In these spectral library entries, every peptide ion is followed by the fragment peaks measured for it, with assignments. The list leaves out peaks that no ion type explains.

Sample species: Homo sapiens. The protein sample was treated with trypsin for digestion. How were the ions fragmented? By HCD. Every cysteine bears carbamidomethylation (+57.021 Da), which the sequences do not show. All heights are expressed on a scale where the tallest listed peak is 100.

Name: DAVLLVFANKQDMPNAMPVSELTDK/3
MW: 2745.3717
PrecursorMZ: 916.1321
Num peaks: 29
101.071 26 immonium Q
104.053 28 immonium M
120.081 21 immonium F
129.102 36 y1-H2O
147.112 20 y1
187.071 28 b2
197.128 10 PV internal
212.102 25 PN internal
244.092 11 QD internal
258.144 14 a3
283.139 44 PNA internal
286.139 93 b3
363.186 8 y3
399.223 45 b4
414.180 11 MPNA internal
484.311 12 a5
512.307 41 b5
611.374 22 b6
651.320 20 y12²⁺
692.344 18 y6
864.438 11 b16²⁺
888.465 100 y8
994.972 10 y18²⁺
1019.504 22 y9
1068.503 14 y19²⁺
1090.539 14 y10
1301.636 37 y12
1314.701 21 b12
1445.750 20 b13
Certainty: very high

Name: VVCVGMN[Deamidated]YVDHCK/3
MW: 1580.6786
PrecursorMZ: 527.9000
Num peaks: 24
104.054 14 immonium M
110.072 42 immonium H
129.102 68 y1-H2O
130.087 24 y1-NH3
133.043 44 immonium C(cam)
136.076 56 immonium Y
147.113 33 y1
171.150 100 a2
199.144 20 b2
289.134 5 y2-H2O
307.143 36 y2
317.128 40 CVG internal
352.162 9 VDH internal
359.176 9 b3
411.187 5 y6²⁺
413.124 8 DHC internal
444.203 44 y3
559.229 30 y4
658.300 26 y5
821.358 24 y6
919.372 9 y7-NH3
936.387 38 y7
1124.452 12 y9
1223.510 4 y10
Certainty: very high